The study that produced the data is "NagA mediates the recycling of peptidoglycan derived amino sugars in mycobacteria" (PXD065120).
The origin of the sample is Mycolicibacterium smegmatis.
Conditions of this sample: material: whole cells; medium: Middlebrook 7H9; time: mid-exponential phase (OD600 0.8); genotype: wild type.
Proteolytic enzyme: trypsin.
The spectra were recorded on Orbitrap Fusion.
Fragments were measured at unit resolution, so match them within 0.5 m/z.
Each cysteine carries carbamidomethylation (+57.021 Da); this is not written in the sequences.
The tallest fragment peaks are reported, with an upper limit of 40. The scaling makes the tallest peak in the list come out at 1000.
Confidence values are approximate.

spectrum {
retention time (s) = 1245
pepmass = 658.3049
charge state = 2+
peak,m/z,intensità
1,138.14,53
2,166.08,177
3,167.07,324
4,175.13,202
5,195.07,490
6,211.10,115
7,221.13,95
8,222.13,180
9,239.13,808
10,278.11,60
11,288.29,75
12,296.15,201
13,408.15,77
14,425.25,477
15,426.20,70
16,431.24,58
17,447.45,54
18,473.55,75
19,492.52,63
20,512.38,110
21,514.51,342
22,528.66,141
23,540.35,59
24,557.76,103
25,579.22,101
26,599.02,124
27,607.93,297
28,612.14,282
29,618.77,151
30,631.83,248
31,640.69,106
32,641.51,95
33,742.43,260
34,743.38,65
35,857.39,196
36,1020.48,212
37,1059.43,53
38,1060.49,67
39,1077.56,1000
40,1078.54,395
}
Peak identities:
1077.56 → y9
239.13 → b2
425.25 → y3
1078.54 → y9 M+1
607.93 → y10++
742.43 → y6
1020.48 → y8
175.13 → y1
296.15 → b3
857.39 → y7
222.13 → b2-NH3
599.02 → y10-H2O++
211.10 → a2
221.13 → b2-H2O
408.15 → y3-NH3
288.29 → y2
426.20 → y3 M+1
1060.49 → y9-NH3
743.38 → y6 M+1
278.11 → b3-H2O
540.35 → y4
431.24 → a4
1059.43 → y9-H2O
Best hit: THGYDTTDHLR, probability 0.99
Modifications: none
Monoisotopic mass: 1314.5953 Da
Mass error: -0.0 ppm
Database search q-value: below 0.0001
Precursor neutral mass: 1314.595 Da
Residues the ladder does not order: none